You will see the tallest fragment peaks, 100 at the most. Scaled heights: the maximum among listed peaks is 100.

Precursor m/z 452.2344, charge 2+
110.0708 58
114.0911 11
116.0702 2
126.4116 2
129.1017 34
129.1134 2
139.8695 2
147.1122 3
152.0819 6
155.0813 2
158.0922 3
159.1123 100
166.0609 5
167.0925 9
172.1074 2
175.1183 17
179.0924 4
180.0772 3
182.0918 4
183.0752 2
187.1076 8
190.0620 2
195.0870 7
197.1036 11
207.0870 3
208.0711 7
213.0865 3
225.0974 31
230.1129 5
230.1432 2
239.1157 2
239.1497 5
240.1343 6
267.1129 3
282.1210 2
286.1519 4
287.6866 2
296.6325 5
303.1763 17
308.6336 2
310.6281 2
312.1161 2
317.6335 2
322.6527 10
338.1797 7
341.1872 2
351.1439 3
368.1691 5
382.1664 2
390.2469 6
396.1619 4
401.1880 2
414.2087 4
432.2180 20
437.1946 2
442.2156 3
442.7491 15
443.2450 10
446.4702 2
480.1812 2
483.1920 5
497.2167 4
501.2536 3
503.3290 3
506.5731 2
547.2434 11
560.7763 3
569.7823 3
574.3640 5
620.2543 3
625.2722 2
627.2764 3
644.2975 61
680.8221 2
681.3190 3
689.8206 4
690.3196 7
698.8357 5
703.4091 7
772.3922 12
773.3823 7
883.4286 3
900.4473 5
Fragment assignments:
- 175.1183: y1 +R
- 303.1763: y2 +Q
- 432.2180: y3 +E
- 547.2434: y4 +D
- 158.0922: y1-NH3
- 286.1519: y2-NH3
- 414.2087: y3-H2O
- 129.1134: imm R
Rank 1: LSRDEQR
Estimated confidence: good, 90%
Molecular formula: C35H62N14O14
Calculated monoisotopic mass: 902.4570 Da
Mass error: -3.0 ppm
Explained intensity: 12%
Cleavages seen: 4 of 6
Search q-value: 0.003
Residues the ladder does not order: L1-R3
Looks chimeric with: QAEAISKR (2+, m/z 451.76): y3 390.2469, y4 503.3290, y5 574.3640, y6 703.4091

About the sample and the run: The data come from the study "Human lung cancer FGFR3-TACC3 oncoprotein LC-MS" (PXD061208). The analysed material came from Homo sapiens. Conditions of this sample: strain: A549; material: cell lysate immunoprecipitate; genotype: FGFR3 overexpression; extract: anti-FLAG immunoprecipitation. Peptides were produced with trypsin as the protease. Fragmentation was carried out by HCD, with Orbitrap Exploris 480 as the instrument.